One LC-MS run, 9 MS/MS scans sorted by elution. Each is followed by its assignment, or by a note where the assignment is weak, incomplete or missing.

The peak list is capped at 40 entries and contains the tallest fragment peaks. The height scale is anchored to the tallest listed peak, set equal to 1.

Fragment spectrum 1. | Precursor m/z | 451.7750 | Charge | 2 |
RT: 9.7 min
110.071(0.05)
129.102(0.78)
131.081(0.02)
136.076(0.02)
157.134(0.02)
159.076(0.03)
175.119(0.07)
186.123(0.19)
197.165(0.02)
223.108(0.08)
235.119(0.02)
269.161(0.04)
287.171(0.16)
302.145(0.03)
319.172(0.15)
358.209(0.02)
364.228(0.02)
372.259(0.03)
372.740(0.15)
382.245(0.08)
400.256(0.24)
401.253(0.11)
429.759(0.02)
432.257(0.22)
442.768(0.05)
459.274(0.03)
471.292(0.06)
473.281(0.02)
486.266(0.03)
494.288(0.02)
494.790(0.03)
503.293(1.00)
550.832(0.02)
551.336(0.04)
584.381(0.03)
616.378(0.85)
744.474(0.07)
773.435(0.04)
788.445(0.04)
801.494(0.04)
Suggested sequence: TGKIAIGSR (prob. 99%)
Peak assignments: 131.081 is a2, 159.076 is b2, 175.119 is y1, 186.123 is int. GK, 269.161 is b3-H2O, 287.171 is b3, 302.145 is y3-NH3, 319.172 is y3, 364.228 is y7-NH3^2, 372.259 is a4, 372.740 is y7^2, 382.245 is b4-H2O, 400.256 is b4, 401.253 is y8^2, 432.257 is y4, 442.768 is precursor-H2O^2, 471.292 is b5, 486.266 is y5-NH3, 503.293 is y5, 584.381 is b6, 616.378 is y6, 744.474 is y7, 801.494 is y8

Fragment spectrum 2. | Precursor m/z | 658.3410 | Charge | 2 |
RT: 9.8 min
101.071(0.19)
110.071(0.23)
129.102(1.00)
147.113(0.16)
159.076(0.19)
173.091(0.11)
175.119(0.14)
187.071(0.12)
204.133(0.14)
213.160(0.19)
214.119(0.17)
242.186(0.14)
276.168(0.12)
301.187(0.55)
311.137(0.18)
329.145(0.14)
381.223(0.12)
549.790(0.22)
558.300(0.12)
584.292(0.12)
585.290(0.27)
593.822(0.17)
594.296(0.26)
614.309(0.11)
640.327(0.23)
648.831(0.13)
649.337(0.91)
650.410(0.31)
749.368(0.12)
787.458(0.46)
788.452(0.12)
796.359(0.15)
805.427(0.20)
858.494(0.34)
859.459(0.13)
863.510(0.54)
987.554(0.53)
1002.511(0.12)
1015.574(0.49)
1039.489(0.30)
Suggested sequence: EAQEAHSFIRK (prob. 99%)
Peak assignments: 101.071 is imm. Q, 110.071 is imm. H, 129.102 is y1-H2O, 147.113 is y1, 173.091 is a2, 311.137 is b3-H2O, 329.145 is b3, 549.790 is y9-NH3^2, 558.300 is y9^2, 585.290 is b10^2, 593.822 is y10^2, 649.337 is precursor-H2O^2, 650.410 is y5, 787.458 is y6, 858.494 is y7, 987.554 is y8

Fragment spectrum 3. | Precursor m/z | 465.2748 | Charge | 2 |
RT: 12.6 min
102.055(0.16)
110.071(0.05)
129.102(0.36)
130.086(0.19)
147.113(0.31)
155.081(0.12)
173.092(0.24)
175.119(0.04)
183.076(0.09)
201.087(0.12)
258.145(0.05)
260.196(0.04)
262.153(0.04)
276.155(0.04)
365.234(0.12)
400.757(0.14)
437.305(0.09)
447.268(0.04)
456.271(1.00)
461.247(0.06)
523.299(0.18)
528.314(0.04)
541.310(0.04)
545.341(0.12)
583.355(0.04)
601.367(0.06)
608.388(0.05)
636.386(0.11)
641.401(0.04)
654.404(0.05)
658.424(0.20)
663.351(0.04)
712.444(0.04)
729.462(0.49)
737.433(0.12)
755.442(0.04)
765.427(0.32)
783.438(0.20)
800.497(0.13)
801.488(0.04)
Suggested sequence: EAALRLEK (prob. 99%)
Peak assignments: 102.055 is a1, 129.102 is y1-H2O, 130.086 is y1-NH3, 147.113 is y1, 173.092 is a2, 183.076 is b2-H2O, 201.087 is b2, 258.145 is y2-H2O, 262.153 is b5-H2O^2, 276.155 is y2, 365.234 is y6^2, 400.757 is y7^2, 456.271 is precursor-H2O^2, 523.299 is b5-H2O, 528.314 is y4-NH3, 541.310 is b5, 545.341 is y4, 636.386 is b6-H2O, 641.401 is y5-NH3, 658.424 is y5, 729.462 is y6, 755.442 is a7, 765.427 is b7-H2O, 783.438 is b7, 800.497 is y7

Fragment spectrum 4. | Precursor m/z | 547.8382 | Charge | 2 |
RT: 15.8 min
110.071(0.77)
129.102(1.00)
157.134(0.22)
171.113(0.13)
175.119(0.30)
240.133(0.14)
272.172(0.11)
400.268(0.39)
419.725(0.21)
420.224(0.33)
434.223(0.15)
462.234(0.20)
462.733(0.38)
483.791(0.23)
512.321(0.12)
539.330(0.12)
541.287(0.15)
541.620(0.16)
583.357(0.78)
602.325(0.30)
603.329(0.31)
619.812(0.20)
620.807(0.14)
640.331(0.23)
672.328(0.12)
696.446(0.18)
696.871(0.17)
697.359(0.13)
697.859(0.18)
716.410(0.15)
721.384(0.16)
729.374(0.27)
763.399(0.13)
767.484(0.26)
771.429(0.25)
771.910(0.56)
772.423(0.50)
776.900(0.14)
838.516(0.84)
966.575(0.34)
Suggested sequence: KQAALPPLTR (prob. 99%)
Peak assignments: 175.119 is y1, 240.133 is b2-NH3, 483.791 is y9^2, 512.321 is b5, 539.330 is precursor-NH3^2, 583.357 is y5, 696.446 is y6, 767.484 is y7, 838.516 is y8, 966.575 is y9

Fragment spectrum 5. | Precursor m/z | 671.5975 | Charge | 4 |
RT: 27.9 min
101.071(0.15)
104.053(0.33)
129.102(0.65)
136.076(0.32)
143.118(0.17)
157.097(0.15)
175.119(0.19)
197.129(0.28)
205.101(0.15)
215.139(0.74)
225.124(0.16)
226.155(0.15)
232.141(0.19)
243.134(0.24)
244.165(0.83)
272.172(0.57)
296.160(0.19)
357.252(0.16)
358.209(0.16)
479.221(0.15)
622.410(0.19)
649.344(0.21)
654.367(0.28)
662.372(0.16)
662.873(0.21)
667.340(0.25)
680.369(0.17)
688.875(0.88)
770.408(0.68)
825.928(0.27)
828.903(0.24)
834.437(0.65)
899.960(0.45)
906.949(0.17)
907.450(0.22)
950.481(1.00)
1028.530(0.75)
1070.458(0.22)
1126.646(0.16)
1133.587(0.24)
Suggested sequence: ELAGSGIGVTMQYPEARWDKHLPK (prob. 90%)
Peak assignments: 101.071 is imm. Q, 104.053 is imm. M, 129.102 is y1-H2O, 136.076 is imm. Y, 157.097 is int. GV, 215.139 is a2, 225.124 is b2-H2O, 226.155 is y2-H2O, 243.134 is b2, 244.165 is y2, 296.160 is b3-H2O, 357.252 is y3, 622.410 is y5, 667.340 is precursor-NH3^4, 680.369 is y11-NH3^2, 688.875 is y11^2, 770.408 is y12^2, 825.928 is y13-NH3^2, 834.437 is y13^2, 899.960 is y14^2, 950.481 is y15^2, 1028.530 is y17^2

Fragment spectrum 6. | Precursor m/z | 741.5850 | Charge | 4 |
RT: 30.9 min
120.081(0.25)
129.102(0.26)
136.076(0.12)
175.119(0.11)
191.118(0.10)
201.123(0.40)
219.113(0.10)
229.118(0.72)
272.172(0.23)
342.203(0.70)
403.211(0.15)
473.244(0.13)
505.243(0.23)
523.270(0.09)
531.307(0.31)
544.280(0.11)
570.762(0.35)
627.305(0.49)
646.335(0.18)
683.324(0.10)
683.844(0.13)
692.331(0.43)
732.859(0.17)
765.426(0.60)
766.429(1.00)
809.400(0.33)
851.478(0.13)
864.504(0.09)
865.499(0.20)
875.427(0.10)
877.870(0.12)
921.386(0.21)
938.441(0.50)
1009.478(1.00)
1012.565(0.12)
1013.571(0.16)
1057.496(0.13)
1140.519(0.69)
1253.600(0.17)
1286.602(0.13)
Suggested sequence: RKDFEDAFLSGADSDAEAADAEKSMMR (prob. 60%)
Peak assignments: 120.081 is imm. F, 175.119 is y1, 505.243 is b8^2, 877.870 is y17^2, 921.386 is y18^2, 1009.478 is b8
Looks chimeric with: DLLMAEYDKMPR (2+, m/z 741.36): 229.118 is b2, 272.172 is y2, 342.203 is b3, 403.211 is y3, 473.244 is b4, 531.307 is y4, 544.280 is b5, 646.335 is y5, 809.400 is y6, 938.441 is y7, 1140.519 is y9, 1253.600 is y10

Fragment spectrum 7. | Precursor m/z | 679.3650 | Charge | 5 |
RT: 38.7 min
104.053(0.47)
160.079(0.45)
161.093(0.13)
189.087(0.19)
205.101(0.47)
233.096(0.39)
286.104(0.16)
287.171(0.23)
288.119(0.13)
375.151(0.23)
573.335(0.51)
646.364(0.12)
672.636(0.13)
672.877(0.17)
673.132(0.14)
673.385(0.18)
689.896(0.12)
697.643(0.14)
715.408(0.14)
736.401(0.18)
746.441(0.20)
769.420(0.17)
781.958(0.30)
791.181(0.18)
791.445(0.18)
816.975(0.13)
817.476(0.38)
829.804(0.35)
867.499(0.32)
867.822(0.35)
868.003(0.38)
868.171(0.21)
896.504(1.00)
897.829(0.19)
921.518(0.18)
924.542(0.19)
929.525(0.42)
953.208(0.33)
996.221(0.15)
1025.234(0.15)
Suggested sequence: MTSSEAVSIDLNRPMKEVLKELGKYPVTTR (prob. 90%)
Peak assignments: 104.053 is imm. M, 161.093 is int. TS-CO, 189.087 is int. TS, 205.101 is a2, 233.096 is b2, 287.171 is y5^2, 288.119 is int. SEA, 375.151 is int. SSEA, 573.335 is y5, 646.364 is y11^2, 736.401 is y6, 791.445 is y20^3, 816.975 is y14^2, 829.804 is y21^3, 867.499 is y22^3, 896.504 is y23^3, 921.518 is y8, 929.525 is y24^3, 953.208 is y25^3, 996.221 is y26^3, 1025.234 is y27^3

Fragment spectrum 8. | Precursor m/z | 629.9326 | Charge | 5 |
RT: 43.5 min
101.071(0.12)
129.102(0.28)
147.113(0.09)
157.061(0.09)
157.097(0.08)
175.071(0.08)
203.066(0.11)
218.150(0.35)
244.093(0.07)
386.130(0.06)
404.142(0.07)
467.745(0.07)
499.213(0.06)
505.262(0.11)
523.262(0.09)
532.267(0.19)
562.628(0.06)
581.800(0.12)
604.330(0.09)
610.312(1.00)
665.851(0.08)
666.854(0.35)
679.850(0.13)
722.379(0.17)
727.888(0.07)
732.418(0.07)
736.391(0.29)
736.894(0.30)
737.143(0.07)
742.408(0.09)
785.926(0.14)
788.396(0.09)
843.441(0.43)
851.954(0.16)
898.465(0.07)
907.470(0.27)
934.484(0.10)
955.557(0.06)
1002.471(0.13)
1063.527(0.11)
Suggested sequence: SDNSIEEKVRSIIVDQLGVESDKVTADAK (prob. 99%)
Peak assignments: 101.071 is imm. Q, 129.102 is y1-H2O, 147.113 is y1, 157.097 is int. GV, 175.071 is a2, 203.066 is b2, 218.150 is y2, 244.093 is int. DQ, 386.130 is b4-H2O, 404.142 is b4, 467.745 is y9^2, 499.213 is b5-H2O, 505.262 is y5, 523.262 is y10-H2O^2, 532.267 is y10^2, 562.628 is b15^3, 581.800 is y11^2, 604.330 is y6, 610.312 is y12^2, 666.854 is y13^2, 679.850 is b12^2, 732.418 is y7, 736.391 is b13^2, 736.894 is b13^2 13C, 785.926 is b14^2, 788.396 is y15^2, 843.441 is b15^2, 898.465 is b16-H2O^2, 907.470 is b16^2, 934.484 is y9, 1002.471 is b9, 1063.527 is y10

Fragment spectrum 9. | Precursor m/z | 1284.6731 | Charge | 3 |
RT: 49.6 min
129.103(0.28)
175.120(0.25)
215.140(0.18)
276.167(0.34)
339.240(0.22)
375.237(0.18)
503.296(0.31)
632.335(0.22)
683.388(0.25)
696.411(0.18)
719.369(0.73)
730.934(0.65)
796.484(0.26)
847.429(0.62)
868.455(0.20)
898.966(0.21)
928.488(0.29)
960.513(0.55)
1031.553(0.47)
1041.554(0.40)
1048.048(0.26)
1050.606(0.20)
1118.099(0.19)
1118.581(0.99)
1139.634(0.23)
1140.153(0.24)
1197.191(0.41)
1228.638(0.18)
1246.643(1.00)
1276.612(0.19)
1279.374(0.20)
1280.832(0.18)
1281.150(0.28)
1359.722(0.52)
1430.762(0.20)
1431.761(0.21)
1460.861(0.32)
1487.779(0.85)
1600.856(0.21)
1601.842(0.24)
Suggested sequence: MNPLKGACIIGQSGGPTAVINASALGAIQSALQSEQVTR (prob. 90%)
Peak assignments: 175.120 is y1, 276.167 is y2, 339.240 is int. PLK, 375.237 is y3, 503.296 is y4, 632.335 is y5, 719.369 is y6, 847.429 is y7, 928.488 is b9, 960.513 is y8, 1031.553 is y9, 1041.554 is b10, 1118.581 is y10, 1228.638 is y11-H2O, 1246.643 is y11, 1359.722 is y12, 1430.762 is y13, 1431.761 is y13 13C, 1487.779 is y14, 1600.856 is y15, 1601.842 is b34-H2O^2

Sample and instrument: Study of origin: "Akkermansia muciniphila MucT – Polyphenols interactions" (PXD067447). Derived from Akkermansia muciniphila ATCC BAA-835. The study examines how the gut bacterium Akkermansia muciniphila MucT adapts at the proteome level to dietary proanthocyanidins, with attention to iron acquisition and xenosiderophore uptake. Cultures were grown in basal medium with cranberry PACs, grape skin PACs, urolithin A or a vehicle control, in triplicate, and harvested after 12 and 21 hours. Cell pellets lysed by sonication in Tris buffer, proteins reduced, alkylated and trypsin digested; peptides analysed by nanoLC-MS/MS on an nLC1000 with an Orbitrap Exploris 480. The sample: strain: MucT (ATCC BAA-835); material: cells; medium: basal medium; treatment: vehicle control; time: 21 h. The digesting enzyme was trypsin. MS/MS on Orbitrap Exploris 480, fragmentation by HCD.